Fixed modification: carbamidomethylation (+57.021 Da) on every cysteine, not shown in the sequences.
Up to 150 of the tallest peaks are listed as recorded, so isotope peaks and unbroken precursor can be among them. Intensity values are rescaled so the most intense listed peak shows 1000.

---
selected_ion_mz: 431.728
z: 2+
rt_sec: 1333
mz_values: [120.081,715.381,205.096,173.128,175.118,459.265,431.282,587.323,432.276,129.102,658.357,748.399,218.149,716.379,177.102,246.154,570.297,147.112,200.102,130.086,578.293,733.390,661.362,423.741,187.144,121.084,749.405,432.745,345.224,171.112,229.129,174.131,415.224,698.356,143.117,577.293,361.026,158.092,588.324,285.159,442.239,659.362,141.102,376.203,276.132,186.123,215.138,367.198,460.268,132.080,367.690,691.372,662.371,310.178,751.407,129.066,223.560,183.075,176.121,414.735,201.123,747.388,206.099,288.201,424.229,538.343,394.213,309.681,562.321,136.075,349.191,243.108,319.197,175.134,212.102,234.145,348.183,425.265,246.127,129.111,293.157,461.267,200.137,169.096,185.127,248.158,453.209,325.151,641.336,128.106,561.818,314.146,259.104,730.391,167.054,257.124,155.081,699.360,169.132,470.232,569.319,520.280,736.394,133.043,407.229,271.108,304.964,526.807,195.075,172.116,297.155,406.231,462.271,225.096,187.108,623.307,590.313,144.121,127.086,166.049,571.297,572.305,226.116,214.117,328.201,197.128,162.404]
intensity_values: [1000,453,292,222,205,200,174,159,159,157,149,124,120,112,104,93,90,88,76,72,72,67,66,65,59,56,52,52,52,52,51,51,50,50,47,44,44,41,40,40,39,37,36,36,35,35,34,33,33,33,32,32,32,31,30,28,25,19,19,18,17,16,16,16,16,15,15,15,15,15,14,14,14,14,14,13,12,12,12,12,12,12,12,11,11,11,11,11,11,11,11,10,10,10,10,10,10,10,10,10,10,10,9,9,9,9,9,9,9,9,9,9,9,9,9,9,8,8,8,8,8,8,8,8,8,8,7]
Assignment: FGAQNVAR [99%]
Explained intensity: 57%
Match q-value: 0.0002
Protein match: Telomeric repeat-binding factor 2-interacting protein 1 (Terf2ip, Q91VL8)
Protein positions: 379-386
Peak labels: 120.081 [immonium F], 715.381 [y7], 205.096 [b2], 175.118 [y1], 459.265 [y4], 587.323 [y5], 658.357 [y6], 716.379 [y7 iso1], 177.102 [a2], 246.154 [y2], 570.297 [y5-NH3], 200.102 [internal AQ], 121.084 [immonium F iso1], 345.224 [y3], 171.112 [internal VA], 229.129 [y2-NH3], 698.356 [y7-NH3], 143.117 [internal VA-CO], 158.092 [y1-NH3], 588.324 [y5 iso1], 442.239 [y4-NH3], 659.362 [y6 iso1], 276.132 [b3], 186.123 [internal NV-CO], 460.268 [y4 iso1], 129.066 [internal GA], 176.121 [y1 iso1], 206.099 [b2 iso1], 243.108 [internal QN], 129.111 [immonium R], 461.267 [y4 iso2], 641.336 [y6-NH3], 314.146 [internal AQN], 257.124 [internal GAQ], 699.360 [y7-NH3 iso1], 172.116 [internal VA iso1], 144.121 [internal VA-CO iso1], 571.297 [y5-NH3 iso1], 214.117 [internal NV]

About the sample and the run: Taxonomy: Mus musculus. Sample details: material: male germ cells; fraction: fraction 3. Digestion of the proteins employed trypsin. Spectra were acquired by HCD fragmentation; the instrument was Q Exactive HF.